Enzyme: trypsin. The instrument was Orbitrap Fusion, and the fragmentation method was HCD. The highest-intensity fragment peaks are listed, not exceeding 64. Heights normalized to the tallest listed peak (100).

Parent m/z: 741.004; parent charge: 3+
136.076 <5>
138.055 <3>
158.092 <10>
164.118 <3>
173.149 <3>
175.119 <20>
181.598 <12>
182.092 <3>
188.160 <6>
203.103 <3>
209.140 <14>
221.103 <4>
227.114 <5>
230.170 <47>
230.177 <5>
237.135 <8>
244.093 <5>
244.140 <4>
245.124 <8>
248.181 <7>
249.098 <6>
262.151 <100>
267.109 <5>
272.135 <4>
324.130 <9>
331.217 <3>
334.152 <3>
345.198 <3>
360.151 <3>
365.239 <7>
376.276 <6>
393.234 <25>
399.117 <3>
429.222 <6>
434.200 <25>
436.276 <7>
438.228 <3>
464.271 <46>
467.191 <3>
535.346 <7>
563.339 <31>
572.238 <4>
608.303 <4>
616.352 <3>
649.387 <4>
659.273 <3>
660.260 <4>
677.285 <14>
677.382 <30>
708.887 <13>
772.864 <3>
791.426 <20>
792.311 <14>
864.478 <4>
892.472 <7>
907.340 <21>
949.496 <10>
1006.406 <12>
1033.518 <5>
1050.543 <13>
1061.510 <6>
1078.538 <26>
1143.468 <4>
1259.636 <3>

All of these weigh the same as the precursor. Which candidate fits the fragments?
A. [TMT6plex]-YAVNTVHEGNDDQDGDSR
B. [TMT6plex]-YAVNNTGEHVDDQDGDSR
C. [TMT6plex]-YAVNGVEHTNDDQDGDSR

(B)
Matched b and y ions stand at 11 for A, 19 for B and 11 for C.

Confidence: 99%
Peak labels: {"262.151": "y2", "230.170": "cleaved tag", "464.271": "b2", "563.339": "b3", "677.382": "b4", "1078.538": "b8", "393.234": "b1", "434.200": "y4", "907.340": "y8", "175.119": "y1", "791.426": "b5", "677.285": "y6", "209.140": "internal HV-28", "792.311": "y7", "1050.543": "a8", "1006.406": "y9", "949.496": "b7", "158.092": "y1-17", "324.130": "internal GEH", "245.124": "y2-17", "237.135": "internal HV", "365.239": "a1", "436.276": "a2", "892.472": "b6", "535.346": "a3", "249.098": "internal EH-18", "1061.510": "b8-17", "136.076": "imm Y", "267.109": "internal EH", "244.093": "internal DQ", "660.260": "y6-17", "244.140": "y2-18", "649.387": "a4", "572.238": "y10^2+", "1143.468": "y10", "864.478": "a6", "608.303": "b9^2+", "360.151": "y3-17", "659.273": "y6-18", "467.191": "internal HVDD", "772.864": "b12^2+"}